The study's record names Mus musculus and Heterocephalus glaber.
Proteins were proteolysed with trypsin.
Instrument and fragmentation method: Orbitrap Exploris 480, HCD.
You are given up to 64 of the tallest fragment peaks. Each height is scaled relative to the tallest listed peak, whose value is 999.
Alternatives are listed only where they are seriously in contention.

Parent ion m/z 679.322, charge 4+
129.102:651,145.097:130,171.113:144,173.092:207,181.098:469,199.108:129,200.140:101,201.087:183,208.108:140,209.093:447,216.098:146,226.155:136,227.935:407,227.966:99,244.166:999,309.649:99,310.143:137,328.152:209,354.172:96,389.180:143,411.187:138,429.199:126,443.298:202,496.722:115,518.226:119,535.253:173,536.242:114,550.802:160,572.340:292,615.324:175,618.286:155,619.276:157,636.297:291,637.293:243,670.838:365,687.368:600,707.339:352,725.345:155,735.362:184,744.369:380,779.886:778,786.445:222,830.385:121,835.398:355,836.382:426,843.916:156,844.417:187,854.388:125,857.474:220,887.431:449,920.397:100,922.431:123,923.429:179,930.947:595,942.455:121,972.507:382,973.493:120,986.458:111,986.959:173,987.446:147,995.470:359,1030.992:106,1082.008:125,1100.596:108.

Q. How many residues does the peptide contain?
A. 25 residues long.

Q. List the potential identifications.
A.
1. QPPTETAESSQAEEEKDAVDEAKPK, probability 99%

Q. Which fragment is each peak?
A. 244.166 (y2), 779.886 (y14²⁺), 129.102 (y1-H2O), 687.368 (y6), 930.947 (y17²⁺), 181.098 (int PT-H2O), 887.431 (y16²⁺), 209.093 (b2-NH3), 836.382 (b8-H2O), 972.507 (y9), 744.369 (y13²⁺), 670.838 (y12-H2O²⁺), 995.470 (y18²⁺), 835.398 (y15-NH3²⁺), 707.339 (b7-H2O), 572.340 (y5), 636.297 (b6-H2O), 637.293 (b6-NH3), 786.445 (y7), 857.474 (y8), 328.152 (int PTE), 173.092 (int TA), 443.298 (y4), 844.417 (y15²⁺+i), 735.362 (y13-H2O²⁺), 201.087 (int AE), 615.324 (y11²⁺), 986.959 (y18-NH3²⁺), 535.253 (b5-H2O), 550.802 (y10²⁺), 843.916 (y15²⁺), 725.345 (b7), 216.098 (int SQ), 171.113 (int AV), 208.108 (b2-H2O), 310.143 (int PTE-H2O), 226.155 (y2-H2O), 145.097 (int TA-CO), 199.108 (int PT), 429.199 (int PTET), 854.388 (b8), 922.431 (y17-NH3²⁺), 830.385 (y23³⁺), 536.242 (b5-NH3), 986.458 (y18-H2O²⁺), 1100.596 (y10), 1030.992 (y19²⁺), 200.140 (int AK), 920.397 (b17-H2O²⁺)

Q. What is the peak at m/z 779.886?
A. The ion observed at m/z 779.886 is y14²⁺. It represents the last 14 residues (AEEEKDAVDEAKPK), charge 2+.